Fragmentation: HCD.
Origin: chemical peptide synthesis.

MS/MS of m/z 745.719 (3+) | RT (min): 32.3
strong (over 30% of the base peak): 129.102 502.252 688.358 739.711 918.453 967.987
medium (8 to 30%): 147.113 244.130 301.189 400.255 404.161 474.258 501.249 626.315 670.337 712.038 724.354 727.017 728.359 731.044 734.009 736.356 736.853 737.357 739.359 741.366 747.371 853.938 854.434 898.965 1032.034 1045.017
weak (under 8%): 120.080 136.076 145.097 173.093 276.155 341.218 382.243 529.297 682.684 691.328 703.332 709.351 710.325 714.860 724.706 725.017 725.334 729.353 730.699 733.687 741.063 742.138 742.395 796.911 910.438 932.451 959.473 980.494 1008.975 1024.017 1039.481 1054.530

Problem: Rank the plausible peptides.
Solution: TAKVENVLEATC[Carbamidomethyl]RPNLYEK
Confidence: 0.99

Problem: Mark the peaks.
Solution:
y1	147.113
y2	276.155
y10^2	626.315
y12^2	747.371
y13^2	796.911
y14^2	853.938
y15^2	918.453
y16^2	967.987
y17^2	1032.034
y17^3	688.358
y18^3	712.038
b2	173.093
b3	301.189
b4	400.255
b5	529.297
b7	742.395
b16^2	898.965
b17^2	980.494
b18^2	1045.017
y1-18	129.102
y16-17^2	959.473
b4-18	382.243
b13-17^2	728.359
a2	145.097
precursor-18^3	739.711
immonium Y	136.076
y14^2 iso1	854.434